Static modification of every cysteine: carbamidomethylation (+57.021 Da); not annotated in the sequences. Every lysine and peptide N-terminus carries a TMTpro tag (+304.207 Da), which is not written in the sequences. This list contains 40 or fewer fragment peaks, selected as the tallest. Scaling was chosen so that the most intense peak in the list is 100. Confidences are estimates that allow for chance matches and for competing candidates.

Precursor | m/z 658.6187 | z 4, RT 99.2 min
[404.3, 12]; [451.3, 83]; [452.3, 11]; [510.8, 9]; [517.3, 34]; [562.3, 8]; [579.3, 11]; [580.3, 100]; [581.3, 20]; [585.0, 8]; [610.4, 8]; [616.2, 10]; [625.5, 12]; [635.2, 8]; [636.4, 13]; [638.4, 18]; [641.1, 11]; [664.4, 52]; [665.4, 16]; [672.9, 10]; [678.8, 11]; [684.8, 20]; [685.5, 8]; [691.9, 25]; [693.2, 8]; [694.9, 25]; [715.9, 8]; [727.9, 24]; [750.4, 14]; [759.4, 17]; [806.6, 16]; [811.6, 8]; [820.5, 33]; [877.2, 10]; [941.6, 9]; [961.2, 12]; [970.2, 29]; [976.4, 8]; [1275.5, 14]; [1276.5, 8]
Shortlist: {"VLFPGN(+0.98)STQYNILEGLEK": "90%"}
Elemental formula: C108[13C]14H193N23[15N]4O36; Calculated monoisotopic mass: 2630.4453 Da; Precursor mass error: +0.2 ppm; Cleavages seen: 12 of 17; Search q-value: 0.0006; Protein: Microtubule-associated protein 1B (MAP1B, P46821); Taxon: Homo sapiens
Annotation:
404.3  b1
451.3  y1
452.3  y1 isotope
510.8  b7++
517.3  b2
562.3  y2-H2O
580.3  y2
581.3  y2 isotope
610.4  y8++
625.5  b9++
636.4  a3
664.4  b3
665.4  b3 isotope
691.9  y9++
750.4  y4
806.6  y11++
811.6  b12-H2O++
820.5  b12++
877.2  b13++
941.6  b14++
961.2  b15-H2O++
970.2  b15++

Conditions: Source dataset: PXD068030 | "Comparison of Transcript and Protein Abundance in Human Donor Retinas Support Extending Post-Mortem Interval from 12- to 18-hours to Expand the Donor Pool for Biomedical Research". Biological source: Homo sapiens. Experimental condition: material: retina (macular punch inferior to fovea); mixed in multiplex: post-mortem interval 12 h and 18 h, 7 donors; fraction: high pH fraction 31% acetonitrile. The enzyme used for digestion was trypsin. Fragment spectra were generated by CID and measured on Orbitrap Eclipse. Fragment tolerance: 0.5 m/z.